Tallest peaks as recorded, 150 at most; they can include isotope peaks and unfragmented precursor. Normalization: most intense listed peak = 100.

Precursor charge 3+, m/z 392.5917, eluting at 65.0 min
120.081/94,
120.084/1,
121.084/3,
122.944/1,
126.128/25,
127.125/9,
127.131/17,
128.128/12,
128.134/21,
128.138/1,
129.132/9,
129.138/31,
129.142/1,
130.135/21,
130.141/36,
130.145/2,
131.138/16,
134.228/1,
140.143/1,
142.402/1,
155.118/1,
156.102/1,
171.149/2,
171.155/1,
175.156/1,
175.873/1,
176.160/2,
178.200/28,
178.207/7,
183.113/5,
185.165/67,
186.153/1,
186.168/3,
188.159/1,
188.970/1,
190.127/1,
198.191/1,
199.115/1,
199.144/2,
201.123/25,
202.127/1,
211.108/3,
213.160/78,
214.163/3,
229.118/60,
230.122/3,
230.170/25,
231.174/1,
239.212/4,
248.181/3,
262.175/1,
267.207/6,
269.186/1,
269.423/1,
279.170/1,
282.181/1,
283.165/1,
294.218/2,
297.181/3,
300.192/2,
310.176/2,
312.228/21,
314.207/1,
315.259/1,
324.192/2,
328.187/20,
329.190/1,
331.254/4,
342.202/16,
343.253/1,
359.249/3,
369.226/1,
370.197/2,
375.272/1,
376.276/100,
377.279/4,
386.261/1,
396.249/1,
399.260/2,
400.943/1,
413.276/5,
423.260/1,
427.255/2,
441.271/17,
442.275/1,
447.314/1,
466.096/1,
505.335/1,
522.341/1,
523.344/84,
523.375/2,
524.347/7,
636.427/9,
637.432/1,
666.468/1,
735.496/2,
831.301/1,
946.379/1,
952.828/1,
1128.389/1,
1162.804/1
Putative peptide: VIVEVLFK(tmt)
Assignment confidence: 99%
Calculated mass: 1174.7528 Da
Mass error: +0.4 ppm
Backbone bonds with an ion: 6 of 7
Protein's organism: Mus musculus
Observed mass: 1174.753 Da
Residues the ladder does not order: V1-I2
Annotated peaks:
- y1, 376.28
- imm. F, 120.08
- y2, 523.34
- b2, 213.16
- a2, 185.17
- int(VE), 229.12
- tag reporter, 130.14
- tag reporter, 129.14
- int(VE-CO), 201.12
- tag reporter, 126.13
- cleaved tag, 230.17
- b3, 312.23
- tag reporter, 128.13
- tag reporter, 130.14
- int(VEV), 328.19
- tag reporter, 127.13
- b4, 441.27
- int(IVE), 342.20
- tag reporter, 131.14
- tag reporter, 128.13
- tag reporter, 127.13
- tag reporter, 129.13
- y3, 636.43
- y2 13C, 524.35
- a4, 413.28
- y1 13C, 377.28
- b2 13C, 214.16
- a2 13C, 186.17
- y1-NH3, 359.25
- imm. F 13C, 121.08
- int(VE) 13C, 230.12
- int(VE-H2O), 211.11
- int(IVE-H2O), 324.19
- b3-H2O, 294.22
- y4, 735.50
- tag reporter, 130.15
- int(VEV-H2O), 310.18
- cleaved tag 13C, 231.17
- tag reporter, 129.14
- b4 13C, 442.28
- int(VE-CO) 13C, 202.13
- y3 13C, 637.43
- y2-H2O, 505.34
- int(VEV) 13C, 329.19
- tag reporter, 128.14
- b4-H2O, 423.26
- y2(2+), 262.18

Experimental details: The origin of the sample is Mus musculus. Sample conditions: run type: fraction series; material: liver; genotype: Hlcs floxed; time: 24 h fasted; tmt mix: eGFP-injected control and iCre-injected Hlcs liver knockout; fraction: 9. Protein cleavage by trypsin. Peptides were fragmented with HCD and the spectra were recorded on Orbitrap Fusion Lumos.